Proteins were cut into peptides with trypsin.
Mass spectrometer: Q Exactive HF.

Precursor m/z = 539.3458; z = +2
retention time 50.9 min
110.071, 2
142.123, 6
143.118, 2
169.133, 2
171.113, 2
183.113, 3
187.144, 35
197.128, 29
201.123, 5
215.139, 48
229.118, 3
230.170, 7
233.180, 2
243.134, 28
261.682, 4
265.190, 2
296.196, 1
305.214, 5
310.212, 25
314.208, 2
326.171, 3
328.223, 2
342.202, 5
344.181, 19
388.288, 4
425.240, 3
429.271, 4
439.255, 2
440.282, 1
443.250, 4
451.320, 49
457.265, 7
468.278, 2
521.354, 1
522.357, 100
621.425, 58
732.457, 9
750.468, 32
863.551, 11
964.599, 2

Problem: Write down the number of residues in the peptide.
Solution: A total of 7 residues.

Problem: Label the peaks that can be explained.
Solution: 451.320 [y1], 522.357 [y2], 621.425 [y3], 750.468 [y4], 863.551 [y5], 964.599 [y6], 215.139 [b2], 328.223 [b3], 457.265 [b4], 732.457 [y4-H2O], 197.128 [b2-H2O], 310.212 [b3-H2O], 439.255 [b4-H2O], 187.144 [a2], 429.271 [a4], 143.118 [int(VA-CO)], 171.113 [int(VA)], 201.123 [int(EV-CO)], 229.118 [int(EV)], 243.134 [int(LE)], 326.171 [int(TLE-H2O)], 342.202 [int(LEV)], 344.181 [int(TLE)], 443.250 [int(TLEV)], 305.214 [whole tag]

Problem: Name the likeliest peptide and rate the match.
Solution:
1. ITLEVAK(tmtpro) (confidence 0.99)

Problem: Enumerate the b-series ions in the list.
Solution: b2, b3 and b4.

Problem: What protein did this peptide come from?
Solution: V-type proton ATPase catalytic subunit A (Atp6v1a, A0A1W2Q641), residues 553 to 559.

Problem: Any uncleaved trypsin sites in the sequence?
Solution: None were missed.